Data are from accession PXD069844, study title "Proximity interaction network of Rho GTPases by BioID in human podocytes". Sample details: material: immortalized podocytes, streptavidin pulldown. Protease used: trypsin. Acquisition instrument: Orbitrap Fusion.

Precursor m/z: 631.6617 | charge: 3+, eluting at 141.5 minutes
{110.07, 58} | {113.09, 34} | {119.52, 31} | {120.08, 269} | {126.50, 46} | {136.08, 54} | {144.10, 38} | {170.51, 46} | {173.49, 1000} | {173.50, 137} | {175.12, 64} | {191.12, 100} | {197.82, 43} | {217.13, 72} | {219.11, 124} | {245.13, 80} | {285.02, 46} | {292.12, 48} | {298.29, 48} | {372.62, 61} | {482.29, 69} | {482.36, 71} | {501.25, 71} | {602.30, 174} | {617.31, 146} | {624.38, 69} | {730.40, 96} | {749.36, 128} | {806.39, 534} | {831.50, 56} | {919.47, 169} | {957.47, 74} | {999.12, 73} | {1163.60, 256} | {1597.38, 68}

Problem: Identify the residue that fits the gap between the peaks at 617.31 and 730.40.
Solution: With a residue mass of 113.08, leucine or isoleucine (L/I) matches the gap of 113.09.

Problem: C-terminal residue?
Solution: Arginine (R).

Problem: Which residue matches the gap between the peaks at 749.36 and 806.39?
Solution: A difference of 57.03 is observed; it matches glycine (G), residue mass 57.02.

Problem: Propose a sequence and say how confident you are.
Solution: AFVGNQLPFIGFTYYR
Reliability: firm
Could also be: nothing close

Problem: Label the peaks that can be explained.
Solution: 120.08 -> imm F, 136.08 -> imm Y, 175.12 -> y_1, 191.12 -> a_2, 217.13 -> internal PF-CO, 219.11 -> b_2, 245.13 -> internal PF, 501.25 -> y_3, 602.30 -> y_4, 617.31 -> b_6, 730.40 -> b_7, 749.36 -> y_5, 806.39 -> y_6, 919.47 -> y_7, 957.47 -> b_9-NH3, 1163.60 -> y_9

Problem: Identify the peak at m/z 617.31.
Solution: m/z: 617.31 | Ion: b_6 | Description: the first 6 residues (AFVGNQ), charge 1+

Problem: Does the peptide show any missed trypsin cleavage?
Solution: The peptide contains none.